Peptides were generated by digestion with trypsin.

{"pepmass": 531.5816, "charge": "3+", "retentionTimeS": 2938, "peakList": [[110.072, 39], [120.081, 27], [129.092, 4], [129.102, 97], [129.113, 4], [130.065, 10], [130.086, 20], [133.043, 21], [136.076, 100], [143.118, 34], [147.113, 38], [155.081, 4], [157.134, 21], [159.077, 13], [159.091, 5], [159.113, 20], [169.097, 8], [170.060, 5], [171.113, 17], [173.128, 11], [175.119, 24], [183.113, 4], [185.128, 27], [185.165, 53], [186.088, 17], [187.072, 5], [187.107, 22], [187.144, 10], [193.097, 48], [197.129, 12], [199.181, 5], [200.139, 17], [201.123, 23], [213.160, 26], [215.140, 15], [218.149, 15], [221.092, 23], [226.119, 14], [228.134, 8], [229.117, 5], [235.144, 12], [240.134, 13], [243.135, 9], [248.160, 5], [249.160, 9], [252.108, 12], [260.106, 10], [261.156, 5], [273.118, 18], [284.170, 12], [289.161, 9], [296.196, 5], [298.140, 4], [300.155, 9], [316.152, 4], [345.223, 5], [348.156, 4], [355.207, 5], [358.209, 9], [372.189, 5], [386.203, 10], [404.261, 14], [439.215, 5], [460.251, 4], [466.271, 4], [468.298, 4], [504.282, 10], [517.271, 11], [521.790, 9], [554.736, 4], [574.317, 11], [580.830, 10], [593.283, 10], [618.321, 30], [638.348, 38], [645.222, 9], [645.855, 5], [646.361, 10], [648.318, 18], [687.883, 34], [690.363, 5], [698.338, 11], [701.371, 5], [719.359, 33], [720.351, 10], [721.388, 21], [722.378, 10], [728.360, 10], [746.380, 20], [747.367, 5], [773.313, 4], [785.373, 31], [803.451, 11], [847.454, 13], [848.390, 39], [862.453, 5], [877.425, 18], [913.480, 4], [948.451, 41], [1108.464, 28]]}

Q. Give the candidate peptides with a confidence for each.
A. VSANIC[+57.0215]YSDDLAHK
ID confidence: 99%

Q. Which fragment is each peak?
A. 147.113 y1; 284.170 y2; 355.207 y3; 468.298 y4; 698.338 y6; 785.373 y7; 948.451 y8; 1108.464 y9; 554.736 y9 2+; 187.107 b2; 372.189 b4; 129.102 y1-H2O; 130.086 y1-NH3; 169.097 b2-H2O; 240.134 b3-H2O; 159.113 a2; 273.118 internal SAN; 300.155 internal DLA; 386.203 internal SANI; 110.072 imm(H); 133.043 imm(C(cam)); 136.076 imm(Y)

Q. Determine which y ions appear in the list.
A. y1, y2, y3, y4, y6, y7, y8 and y9.

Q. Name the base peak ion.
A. Identity of m/z 136.076: imm(Y) - the immonium ion of tyrosine.

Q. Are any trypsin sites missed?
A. No missed sites.